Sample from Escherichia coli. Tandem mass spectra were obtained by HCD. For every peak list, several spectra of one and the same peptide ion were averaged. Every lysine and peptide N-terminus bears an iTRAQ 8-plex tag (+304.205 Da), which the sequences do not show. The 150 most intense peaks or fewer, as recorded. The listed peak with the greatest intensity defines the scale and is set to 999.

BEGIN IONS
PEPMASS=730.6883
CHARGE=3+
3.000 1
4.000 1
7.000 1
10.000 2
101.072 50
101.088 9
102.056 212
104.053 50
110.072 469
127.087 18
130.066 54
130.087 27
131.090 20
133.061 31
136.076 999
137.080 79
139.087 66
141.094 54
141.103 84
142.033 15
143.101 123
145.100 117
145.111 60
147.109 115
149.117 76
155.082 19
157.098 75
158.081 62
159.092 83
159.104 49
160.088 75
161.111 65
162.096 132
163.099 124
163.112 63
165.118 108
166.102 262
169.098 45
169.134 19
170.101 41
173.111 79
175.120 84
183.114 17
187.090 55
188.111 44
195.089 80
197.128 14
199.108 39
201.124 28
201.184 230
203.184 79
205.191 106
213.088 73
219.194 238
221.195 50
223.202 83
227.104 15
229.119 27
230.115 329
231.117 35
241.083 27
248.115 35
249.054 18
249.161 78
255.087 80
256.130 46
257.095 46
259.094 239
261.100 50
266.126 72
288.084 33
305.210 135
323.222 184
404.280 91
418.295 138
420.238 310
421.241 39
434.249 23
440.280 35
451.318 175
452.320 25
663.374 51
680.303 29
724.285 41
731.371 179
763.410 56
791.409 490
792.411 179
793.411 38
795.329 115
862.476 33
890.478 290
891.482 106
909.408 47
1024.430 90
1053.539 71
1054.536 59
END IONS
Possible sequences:
- DIEEVYLN(+0.98)GDLEHGAPN (secure)
Modifications: deamidation on N8; Calculated monoisotopic mass: 2189.0431 Da; Intensity explained: 46%; Protein's organism: Escherichia coli; Order not fixed by the main ion series: I2-E4, G9-E12, H13-A15
What each peak is:
* 102.06 = Imm-E
* 110.07 = Imm-H
* 133.06 = y1
* 136.08 = Imm-Y
* 137.08 = Imm-Y+i
* 213.09 = y2-NH3
* 230.12 = y2
* 231.12 = y2+i
* 248.12 = y5²⁺
* 266.13 = int. HGA
* 288.08 = int. N(+0.98)GD
* 305.21 = intact tag
* 420.24 = b1
* 421.24 = b1+i
* 763.41 = a4
* 791.41 = b4
* 792.41 = b4+i
* 793.41 = b4+2i
* 862.48 = a5
* 890.48 = b5
* 891.48 = b5+i
* 909.41 = y9
* 1024.43 = y10
* 1053.54 = b6
* 1054.54 = b6+i